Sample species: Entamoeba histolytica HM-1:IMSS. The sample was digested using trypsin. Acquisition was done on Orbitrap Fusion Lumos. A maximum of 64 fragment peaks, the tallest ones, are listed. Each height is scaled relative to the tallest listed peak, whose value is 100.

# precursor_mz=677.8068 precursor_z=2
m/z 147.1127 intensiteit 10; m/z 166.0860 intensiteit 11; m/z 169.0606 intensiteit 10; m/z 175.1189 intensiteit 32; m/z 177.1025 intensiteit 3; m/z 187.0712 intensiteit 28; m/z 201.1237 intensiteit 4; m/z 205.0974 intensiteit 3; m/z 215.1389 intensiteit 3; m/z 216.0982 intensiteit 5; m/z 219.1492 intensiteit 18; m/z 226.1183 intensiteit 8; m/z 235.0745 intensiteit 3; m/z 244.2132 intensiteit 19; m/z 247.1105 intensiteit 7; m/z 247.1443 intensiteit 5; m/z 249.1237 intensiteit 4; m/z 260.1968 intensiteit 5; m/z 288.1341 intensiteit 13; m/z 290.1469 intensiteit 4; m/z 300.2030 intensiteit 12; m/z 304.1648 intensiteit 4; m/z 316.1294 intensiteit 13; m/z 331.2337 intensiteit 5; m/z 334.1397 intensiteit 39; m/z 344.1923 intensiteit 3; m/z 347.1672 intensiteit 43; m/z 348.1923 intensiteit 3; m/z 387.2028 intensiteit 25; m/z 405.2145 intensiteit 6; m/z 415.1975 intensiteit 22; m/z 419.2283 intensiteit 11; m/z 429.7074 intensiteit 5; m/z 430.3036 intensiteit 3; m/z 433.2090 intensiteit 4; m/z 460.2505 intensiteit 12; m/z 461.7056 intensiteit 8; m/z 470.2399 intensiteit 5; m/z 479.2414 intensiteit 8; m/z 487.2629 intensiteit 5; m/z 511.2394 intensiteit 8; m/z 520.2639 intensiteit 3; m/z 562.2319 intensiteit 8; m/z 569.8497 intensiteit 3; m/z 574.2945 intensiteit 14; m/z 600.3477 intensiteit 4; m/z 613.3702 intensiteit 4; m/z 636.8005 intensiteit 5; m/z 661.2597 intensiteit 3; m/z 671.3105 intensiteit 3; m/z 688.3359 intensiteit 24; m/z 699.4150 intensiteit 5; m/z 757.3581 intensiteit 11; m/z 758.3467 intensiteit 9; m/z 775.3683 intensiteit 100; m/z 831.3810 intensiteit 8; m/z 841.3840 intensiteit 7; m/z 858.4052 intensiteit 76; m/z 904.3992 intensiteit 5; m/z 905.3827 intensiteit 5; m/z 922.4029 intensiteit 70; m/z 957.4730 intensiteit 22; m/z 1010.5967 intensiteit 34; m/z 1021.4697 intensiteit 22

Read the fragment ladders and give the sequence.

Precursor m/z = 677.8068, charge = 2+, neutral mass = 1353.599 Da.

Series: y; read from: C-terminus; start: water plus a proton (19.018):
y1 175.1189: +156.1011 = R
y2 290.1469: +115.0280 = D
y3 347.1672: +57.0203 = G
y4 460.2505: +113.0833 = L/I
y5 574.2945: +114.0440 = N
y6 688.3359: +114.0414 = N
y7 775.3683: +87.0324 = S
y8 922.4029: +147.0346 = M(+15.99)
y9 1021.4697: +99.0668 = V
Final y -> MH+: 333.14 = a gap consistent with F + W

b ions, from the N-terminus, starting at a proton (1.007):
b? 187.0712: +186.0639 = a gap consistent with W, or A + D, or E + G
b? 334.1397: +147.0685 = F
b? 433.2090: +99.0693 = V

These steps get as far as {186.0639}FVM(ox)SNNLGDR, leaving the gaps open. I and L are not distinguished.

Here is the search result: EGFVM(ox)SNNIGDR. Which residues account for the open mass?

- EG: calculated 186.064, observed 186.0639
Its calculated mass is 1353.598 Da, and the precursor gives 1353.599.

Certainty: 99%
Peak annotations: 775.3683 -> y7 | 858.4052 -> y8-64 | 922.4029 -> y8 | 347.1672 -> y3 | 334.1397 -> b3 | 175.1189 -> y1 | 187.0712 -> b2 | 688.3359 -> y6 | 957.4730 -> y9-64 | 1021.4697 -> y9 | 415.1975 -> b4-18 | 219.1492 -> int FV-28 | 574.2945 -> y5 | 316.1294 -> b3-18 | 460.2505 -> y4 | 757.3581 -> y7-18 | 169.0606 -> b2-18 | 758.3467 -> y7-17 | 461.7056 -> y8^2 | 511.2394 -> y9^2 | 562.2319 -> b5-18 | 479.2414 -> y9-64^2 | 247.1105 -> int VM(ox) | 405.2145 -> a4 | 904.3992 -> y8-18 | 905.3827 -> y8-17 | 247.1443 -> int FV | 429.7074 -> y8-64^2 | 290.1469 -> y2 | 433.2090 -> b4 | 304.1648 -> int GFV | 205.0974 -> int GF | 177.1025 -> int GF-28 | 235.0745 -> int M(ox)S | 671.3105 -> y6-17